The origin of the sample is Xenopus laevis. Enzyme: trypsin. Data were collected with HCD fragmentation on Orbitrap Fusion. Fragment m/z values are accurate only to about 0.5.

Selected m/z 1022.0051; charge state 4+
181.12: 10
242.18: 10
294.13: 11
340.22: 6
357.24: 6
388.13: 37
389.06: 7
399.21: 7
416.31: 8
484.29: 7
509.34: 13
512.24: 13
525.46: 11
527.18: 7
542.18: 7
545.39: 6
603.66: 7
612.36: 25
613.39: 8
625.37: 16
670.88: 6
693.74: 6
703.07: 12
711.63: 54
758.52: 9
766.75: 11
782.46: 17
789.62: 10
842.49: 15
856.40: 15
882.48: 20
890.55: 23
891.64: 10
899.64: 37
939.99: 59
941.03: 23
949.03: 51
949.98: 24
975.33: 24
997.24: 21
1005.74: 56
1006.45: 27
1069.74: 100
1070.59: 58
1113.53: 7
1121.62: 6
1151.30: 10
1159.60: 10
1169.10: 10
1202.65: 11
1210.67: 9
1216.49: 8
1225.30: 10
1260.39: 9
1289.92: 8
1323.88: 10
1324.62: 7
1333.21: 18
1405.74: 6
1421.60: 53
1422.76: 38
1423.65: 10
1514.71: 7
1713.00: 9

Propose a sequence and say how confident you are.
SSAHEIKDLHDNFTDSVLQPTISQPNQNSVAVSHPSGK (confidence 99%)

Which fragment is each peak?
1069.74: b19++
1005.74: b18++
711.63: y14++ or y7
1421.60: y14
949.03: b17++
1422.76: y14 iso1
388.13: y4
899.64: b16++
612.36: y6
782.46: y8
625.37: b6
512.24: b5
525.46: y5
1323.88: b24-H2O++
1159.60: b21-H2O++
1225.30: b22++
1210.67: y12
613.39: y6 iso1
1324.62: y13
484.29: a5
389.06: y4 iso1

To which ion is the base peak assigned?
Ion: b19++. m/z: 1069.74. Corresponds to the first 19 residues (SSAHEIKDLHDNFTDSVLQ), charge 2+.